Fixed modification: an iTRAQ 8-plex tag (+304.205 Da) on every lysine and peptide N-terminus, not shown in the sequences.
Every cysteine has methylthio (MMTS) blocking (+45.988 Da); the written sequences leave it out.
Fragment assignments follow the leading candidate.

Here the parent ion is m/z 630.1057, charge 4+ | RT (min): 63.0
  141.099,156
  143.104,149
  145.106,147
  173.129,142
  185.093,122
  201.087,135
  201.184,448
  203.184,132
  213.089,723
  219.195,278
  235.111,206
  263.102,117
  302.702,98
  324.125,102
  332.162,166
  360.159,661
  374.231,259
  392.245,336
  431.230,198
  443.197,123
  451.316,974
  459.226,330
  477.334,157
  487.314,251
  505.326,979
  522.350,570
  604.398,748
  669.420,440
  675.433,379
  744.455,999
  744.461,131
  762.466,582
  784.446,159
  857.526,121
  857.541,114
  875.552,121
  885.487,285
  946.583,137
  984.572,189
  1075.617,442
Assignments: 201.087 -> internal AE, 263.102 -> internal DF, 392.245 -> b1, 451.316 -> y1, 477.334 -> a2, 487.314 -> b2-H2O, 505.326 -> b2, 522.350 -> y2, 604.398 -> b3, 669.420 -> y3, 675.433 -> b4, 744.455 -> b5-H2O, 762.466 -> b5, 784.446 -> y4, 857.541 -> b6-H2O, 875.552 -> b6, 885.487 -> y5, 946.583 -> b7, 984.572 -> y6, 1075.617 -> b8
Interpretation: SLVASLAEPDFVVTDFAK
Estimated confidence: 0.99
Alternatives: none in contention
Molecular formula: C102[13C]14H185N25[15N]2O34; Precursor mass error: -2.0 ppm; Explained intensity: 63%; Cleavages seen: 14 of 17; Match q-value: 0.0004; Protein's organism: Homo sapiens; Neutral mass: 2516.394 Da

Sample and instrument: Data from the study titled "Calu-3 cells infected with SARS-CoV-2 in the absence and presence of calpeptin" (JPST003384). Organism: Homo sapiens. Sample conditions: strain: Calu-3; material: cells. The digest was prepared with trypsin. For these measurements the instrument was TripleTOF 5600.